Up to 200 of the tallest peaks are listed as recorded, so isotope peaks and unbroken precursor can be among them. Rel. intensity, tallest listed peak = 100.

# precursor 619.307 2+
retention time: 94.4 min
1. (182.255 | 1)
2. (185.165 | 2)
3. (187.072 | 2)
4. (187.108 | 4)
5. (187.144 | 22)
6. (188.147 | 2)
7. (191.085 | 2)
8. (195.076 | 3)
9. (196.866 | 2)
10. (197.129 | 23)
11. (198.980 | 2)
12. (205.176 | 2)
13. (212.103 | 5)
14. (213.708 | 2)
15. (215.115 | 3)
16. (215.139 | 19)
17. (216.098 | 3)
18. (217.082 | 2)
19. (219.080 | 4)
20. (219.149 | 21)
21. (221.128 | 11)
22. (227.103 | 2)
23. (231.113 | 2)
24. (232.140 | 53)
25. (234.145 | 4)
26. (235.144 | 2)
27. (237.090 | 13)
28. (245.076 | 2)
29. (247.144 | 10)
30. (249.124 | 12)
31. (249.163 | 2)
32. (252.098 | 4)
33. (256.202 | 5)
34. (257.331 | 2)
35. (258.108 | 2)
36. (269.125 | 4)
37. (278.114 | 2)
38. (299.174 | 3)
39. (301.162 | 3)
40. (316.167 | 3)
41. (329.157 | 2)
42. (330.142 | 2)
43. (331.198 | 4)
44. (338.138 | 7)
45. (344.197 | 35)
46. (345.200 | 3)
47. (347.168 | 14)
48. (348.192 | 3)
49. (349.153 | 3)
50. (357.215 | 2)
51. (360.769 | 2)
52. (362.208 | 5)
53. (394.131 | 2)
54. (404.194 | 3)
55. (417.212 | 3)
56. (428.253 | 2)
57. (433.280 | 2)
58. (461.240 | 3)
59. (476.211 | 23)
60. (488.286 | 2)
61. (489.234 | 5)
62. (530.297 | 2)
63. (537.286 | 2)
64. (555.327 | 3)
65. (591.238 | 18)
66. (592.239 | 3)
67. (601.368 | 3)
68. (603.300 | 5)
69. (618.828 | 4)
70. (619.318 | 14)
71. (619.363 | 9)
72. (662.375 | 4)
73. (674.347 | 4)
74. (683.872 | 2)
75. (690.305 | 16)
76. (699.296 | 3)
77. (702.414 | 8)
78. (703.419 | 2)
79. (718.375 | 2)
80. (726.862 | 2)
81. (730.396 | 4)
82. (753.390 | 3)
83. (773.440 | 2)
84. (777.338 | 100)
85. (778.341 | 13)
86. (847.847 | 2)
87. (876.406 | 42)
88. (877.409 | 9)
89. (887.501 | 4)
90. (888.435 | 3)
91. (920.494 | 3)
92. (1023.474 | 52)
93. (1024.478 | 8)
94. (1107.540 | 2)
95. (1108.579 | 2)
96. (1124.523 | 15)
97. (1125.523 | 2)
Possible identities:
  ITFVSVDEN[Deamidated]GR	99%
Calculated monoisotopic mass: 1236.5986 Da
Bonds covered: 9 of 10
Protein's organism: Chlorobaculum tepidum
Observed mass: 1236.599 Da
Residues whose order the peaks leave open: G10-R11
Ions assigned:
y7 777.34
y2 232.14
y9 1023.47
y8 876.41
b3-H2O 344.20
y4 476.21
b2-H2O 197.13
a2 187.14
int(FV-CO) 219.15
b2 215.14
y5 591.24
y6 690.31
y10 1124.52
y3 347.17
y7 13C 778.34
int(TF) 249.12
int(TF-CO) 221.13
int(FV) 247.14
y8 13C 877.41
y9 13C 1024.48
b3 362.21
int(VS) 187.11
y5 13C 592.24
b3-H2O 13C 345.20
int(TFV) 348.19
y2-NH3 215.12
y3-NH3 330.14
b5-H2O 530.30
y10 13C 1125.52
y3-H2O 329.16
a2 13C 188.15
int(DE-CO) 217.08
int(DE) 245.08
int(TF-H2O) 231.11

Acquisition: This sample is of Chlorobaculum tepidum TLS origin. Sample details: material: whole cell lysate; time: 40 hours post incubation. Protease for the digest: trypsin. Fragmentation mode: HCD.